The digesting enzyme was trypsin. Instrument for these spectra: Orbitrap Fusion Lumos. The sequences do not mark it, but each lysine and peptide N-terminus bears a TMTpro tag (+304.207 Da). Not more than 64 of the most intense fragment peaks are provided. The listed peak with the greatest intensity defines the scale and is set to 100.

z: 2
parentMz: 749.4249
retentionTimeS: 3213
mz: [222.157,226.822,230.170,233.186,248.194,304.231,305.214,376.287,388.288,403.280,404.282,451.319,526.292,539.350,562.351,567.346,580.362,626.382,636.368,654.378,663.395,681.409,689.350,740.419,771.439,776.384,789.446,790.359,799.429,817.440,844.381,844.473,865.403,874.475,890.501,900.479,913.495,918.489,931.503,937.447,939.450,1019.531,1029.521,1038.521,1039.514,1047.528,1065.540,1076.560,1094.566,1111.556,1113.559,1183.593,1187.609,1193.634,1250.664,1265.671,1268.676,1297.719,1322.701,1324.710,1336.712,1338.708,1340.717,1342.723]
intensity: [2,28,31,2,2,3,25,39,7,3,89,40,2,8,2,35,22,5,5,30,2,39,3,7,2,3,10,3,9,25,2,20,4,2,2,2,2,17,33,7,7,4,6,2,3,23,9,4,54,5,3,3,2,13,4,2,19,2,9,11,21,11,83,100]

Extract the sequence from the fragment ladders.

The 2+ precursor ion, m/z 749.4249, has neutral mass 1496.835 Da.

y series, reading in from the C-terminus, initial value water plus a proton (19.018):
y1 451.319: +432.301 = K(+304.21)
y2 580.362: +129.043 = E
y3 681.409: +101.047 = T
y4 844.473: +163.064 = Y
y5 931.503: +87.030 = S
y6 1094.566: +163.063 = Y
Last y ion to MH+: 403.28 = V with the terminal +304.21

b ladder from the N-terminus, baseline proton = 1.007:
b1 404.282: +403.275 = V with the terminal +304.21
b2 567.346: +163.064 = Y
b3 654.378: +87.032 = S
b4 817.440: +163.062 = Y
b5 918.489: +101.049 = T
b6 1047.528: +129.039 = E
Subtract the last b ion from the whole peptide (MH+, less water): 432.30 = K(+304.21)

Matched to VYSYTEK, 1496.837 Da calc.

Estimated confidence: 99%
Peak annotations:
451.319 → y1
580.362 → y2
681.409 → y3
844.473 → y4
931.503 → y5
1094.566 → y6
404.282 → b1
567.346 → b2
654.378 → b3
817.440 → b4
918.489 → b5
1047.528 → b6
562.351 → y2-H2O
663.395 → y3-H2O
913.495 → y5-H2O
1076.560 → y6-H2O
636.368 → b3-H2O
799.429 → b4-H2O
900.479 → b5-H2O
1029.521 → b6-H2O
376.287 → a1
539.350 → a2
626.382 → a3
789.446 → a4
1019.531 → a6
740.419 → prec-H2O++
305.214 → cleaved tag